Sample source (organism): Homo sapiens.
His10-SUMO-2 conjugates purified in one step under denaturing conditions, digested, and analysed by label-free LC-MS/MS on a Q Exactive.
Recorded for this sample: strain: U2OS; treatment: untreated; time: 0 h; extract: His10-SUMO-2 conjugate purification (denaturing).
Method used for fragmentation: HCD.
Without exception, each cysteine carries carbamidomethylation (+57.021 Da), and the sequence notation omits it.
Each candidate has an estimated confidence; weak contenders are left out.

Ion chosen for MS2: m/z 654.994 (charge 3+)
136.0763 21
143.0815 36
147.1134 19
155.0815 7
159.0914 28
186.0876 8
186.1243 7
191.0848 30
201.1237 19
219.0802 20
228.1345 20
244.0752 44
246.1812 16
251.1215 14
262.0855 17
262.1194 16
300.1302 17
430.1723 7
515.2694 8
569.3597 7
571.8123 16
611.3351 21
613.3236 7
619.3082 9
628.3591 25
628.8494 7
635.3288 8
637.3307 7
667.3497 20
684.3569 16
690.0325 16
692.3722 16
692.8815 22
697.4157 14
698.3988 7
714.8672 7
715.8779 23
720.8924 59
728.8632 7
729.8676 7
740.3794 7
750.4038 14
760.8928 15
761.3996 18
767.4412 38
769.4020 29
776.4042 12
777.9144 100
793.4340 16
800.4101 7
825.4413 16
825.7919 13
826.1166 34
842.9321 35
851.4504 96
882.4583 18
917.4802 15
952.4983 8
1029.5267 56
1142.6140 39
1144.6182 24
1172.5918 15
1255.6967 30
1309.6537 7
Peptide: [+43.0058]-SMFNGQLLFDRPMHVK
Estimated probability: 0.99
Modifications: carbamylation on the N-terminus
Formula: C87H135N25O23S2
Matched intensity: 55%
Cleavages seen: 12 of 15
Protein: Heterogeneous nuclear ribonucleoprotein M (HNRNPM, P52272)
Protein's organism: Homo sapiens
Neutral mass: 1961.960 Da
Order taken from the database: S1-M2, P12-H14
Peak labels:
y1	147.1134
int GQ	186.0876
b2-H2O	244.0752
y2	246.1812
b2	262.0855
int FN	262.1194
int NGQ	300.1302
y8++	515.2694
y9++	571.8123
y5	611.3351
y10++	628.3591
y11++	692.3722
y12++	720.8924
y6-NH3	750.4038
y6	767.4412
y13-NH3++	769.4020
y13++	777.9144
y14-NH3++	842.9321
y14++	851.4504
y7	882.4583
y8	1029.5267
y9	1142.6140
y10	1255.6967